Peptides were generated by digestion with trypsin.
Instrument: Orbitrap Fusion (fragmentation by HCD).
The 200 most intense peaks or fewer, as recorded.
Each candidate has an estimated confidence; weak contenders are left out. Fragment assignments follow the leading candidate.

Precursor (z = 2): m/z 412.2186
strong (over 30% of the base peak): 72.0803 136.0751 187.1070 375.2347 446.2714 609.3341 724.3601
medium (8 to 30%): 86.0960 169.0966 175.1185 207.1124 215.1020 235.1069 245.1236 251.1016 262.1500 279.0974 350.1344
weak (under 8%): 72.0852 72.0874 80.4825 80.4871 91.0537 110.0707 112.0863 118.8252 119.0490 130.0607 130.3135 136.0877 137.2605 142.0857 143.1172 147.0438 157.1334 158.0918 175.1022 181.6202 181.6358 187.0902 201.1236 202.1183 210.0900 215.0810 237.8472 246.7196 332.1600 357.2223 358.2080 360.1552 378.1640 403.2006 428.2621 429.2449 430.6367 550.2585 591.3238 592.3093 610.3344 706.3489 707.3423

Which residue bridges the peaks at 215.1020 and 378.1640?
The gap comes to 163.0620. The residue that fits is tyrosine (Y), residue mass 163.0633.

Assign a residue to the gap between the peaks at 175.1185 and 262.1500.
For a gap of 87.0315, the match is serine (S), with residue mass 87.0320.

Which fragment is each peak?
mz,ion
175.1185,y1 +R
262.1500,y2 +S
375.2347,y3 +I
446.2714,y4 +A
609.3341,y5 +Y
724.3601,y6 +D
215.1020,b2 +VD
378.1640,b3 +Y
158.0918,y1-NH3
245.1236,y2-NH3
357.2223,y3-H2O
358.2080,y3-NH3
428.2621,y4-H2O
429.2449,y4-NH3
591.3238,y5-H2O
592.3093,y5-NH3
706.3489,y6-H2O
360.1552,b3-H2O
187.1070,a2
201.1236,internal-IS
207.1124,internal-YA-CO
235.1069,internal-YA
251.1016,internal-DY-CO
279.0974,internal-DY
350.1344,internal-DYA
72.0803,imm. V
86.0960,imm. L/I
112.0863,imm. R-NH3
136.0751,imm. Y
610.3344,y5 13C

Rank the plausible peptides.
1. VDYAISR (firm)

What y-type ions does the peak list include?
y1, y2, y3, y4, y5 and y6.

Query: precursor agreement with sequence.
From the calculated m/z, 412.2191, an error of -1.1 ppm follows.